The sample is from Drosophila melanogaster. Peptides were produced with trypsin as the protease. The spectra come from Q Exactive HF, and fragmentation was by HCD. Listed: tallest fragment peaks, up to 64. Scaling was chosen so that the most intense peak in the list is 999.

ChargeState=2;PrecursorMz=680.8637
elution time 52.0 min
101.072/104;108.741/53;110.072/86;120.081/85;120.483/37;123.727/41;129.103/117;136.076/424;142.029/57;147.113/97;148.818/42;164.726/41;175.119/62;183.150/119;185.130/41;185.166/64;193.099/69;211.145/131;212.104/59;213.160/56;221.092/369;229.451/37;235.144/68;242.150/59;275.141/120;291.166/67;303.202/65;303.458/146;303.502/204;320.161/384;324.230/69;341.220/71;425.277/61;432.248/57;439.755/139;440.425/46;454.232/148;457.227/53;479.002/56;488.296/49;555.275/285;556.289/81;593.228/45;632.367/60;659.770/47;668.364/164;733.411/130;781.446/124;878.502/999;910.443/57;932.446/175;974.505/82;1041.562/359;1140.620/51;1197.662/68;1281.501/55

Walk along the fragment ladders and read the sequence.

With m/z 680.8637 and charge 2+, the precursor has a neutral mass of 1359.713 Da.

y series, read from the C-terminus, beginning at water plus a proton (19.018):
y1 147.113: +128.095 = K
y3 291.166: +144.053 = perhaps G + S (order unknown)
y4 454.232: +163.066 = Y
y5 555.275: +101.043 = T
y6 668.364: +113.089 = L/I
y7 781.446: +113.082 = L/I
y8 878.502: +97.056 = P
y9 1041.562: +163.060 = Y
y10 1140.620: +99.058 = V
Intact peptide (MH+) less the final y ion: 220.10 = perhaps G + Y (order unknown)

With a proton (1.007) as the starting point, the b ladder from the N-terminus reads:
b2 221.092: +220.085 = perhaps G + Y (order unknown)
b3 320.161: +99.069 = V

Together the steps give [220.085 Da]VYPLLTY[144.053 Da]K, with each open stretch written as its mass. Each L may be isoleucine.

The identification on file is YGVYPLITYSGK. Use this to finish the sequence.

YG weighs 220.085, for the gap of 220.085.
SG weighs 144.053, for the gap of 144.053.
Calculated mass 1359.707 Da; observed 1359.713 Da.

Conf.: firm
Assigned peaks: 147.11 = y1 | 291.17 = y3 | 454.23 = y4 | 555.28 = y5 | 668.36 = y6 | 781.45 = y7 | 878.50 = y8 | 439.76 = y8++ | 1041.56 = y9 | 1140.62 = y10 | 1197.66 = y11 | 221.09 = b2 | 320.16 = b3 | 129.10 = y1-H2O | 193.10 = a2 | 183.15 = int PL-CO | 211.15 = int PL | 324.23 = int PLI | 425.28 = int PLIT | 136.08 = imm. Y